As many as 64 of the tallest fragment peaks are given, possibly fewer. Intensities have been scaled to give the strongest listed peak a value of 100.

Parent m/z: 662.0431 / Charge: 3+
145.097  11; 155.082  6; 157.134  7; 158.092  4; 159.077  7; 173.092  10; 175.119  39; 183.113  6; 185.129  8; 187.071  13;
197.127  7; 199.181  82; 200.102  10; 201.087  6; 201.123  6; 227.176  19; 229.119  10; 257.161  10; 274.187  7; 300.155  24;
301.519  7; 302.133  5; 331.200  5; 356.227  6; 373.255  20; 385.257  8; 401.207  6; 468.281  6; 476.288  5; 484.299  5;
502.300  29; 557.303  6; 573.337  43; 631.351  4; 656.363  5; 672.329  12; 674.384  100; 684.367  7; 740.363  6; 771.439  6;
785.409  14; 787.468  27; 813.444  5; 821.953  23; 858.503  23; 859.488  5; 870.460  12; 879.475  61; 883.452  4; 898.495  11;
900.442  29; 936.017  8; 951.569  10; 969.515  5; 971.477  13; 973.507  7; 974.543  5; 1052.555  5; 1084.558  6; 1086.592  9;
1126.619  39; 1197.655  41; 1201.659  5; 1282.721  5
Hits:
- LIDTARLDLDAITAEVVR	very high, 99%
Modifications: none
Chemical formula: C86H150N24O29
Share of listed intensity explained: 78%
Cleavages seen: 14 of 17
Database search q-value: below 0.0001
Observed mass: 1983.107 Da
Order not shown by the fragments: A5-L7, L9-D10
Labelled peaks:
y6+: 674.384
a2+: 199.181
y16++: 879.475
y5+: 573.337
b11+: 1197.655
b10+: 1126.619
y1+: 175.119
y4+: 502.300
y7+: 787.468
internal LDA: 300.155
y8+: 858.503
y15++: 821.953
y3+: 373.255
b2+: 227.176
internal DA: 187.071
y16-H2O++: 870.460
b8+: 898.495
internal TA-CO: 145.097
internal ID: 229.119
internal TA: 173.092
y2-NH3+: 257.161
y17++: 936.017
internal AI: 185.129
internal DA-CO: 159.077
internal AI-CO: 157.134
y2+: 274.187
internal ID-CO: 201.123
internal IDTA: 401.207
y3-NH3+: 356.227
internal TA-H2O: 155.082
internal AE: 201.087
y14++: 771.439
y11+: 1201.659
parent-NH3+++: 656.363
y15-NH3++: 813.444
internal TAE: 302.133
y1-NH3+: 158.092

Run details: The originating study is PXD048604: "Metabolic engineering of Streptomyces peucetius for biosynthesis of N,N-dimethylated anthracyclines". The biological source of the sample is Streptomyces peucetius subsp. caesius. Protease for the digest: trypsin. Tandem mass spectra were obtained on Q Exactive HF by means of HCD fragmentation.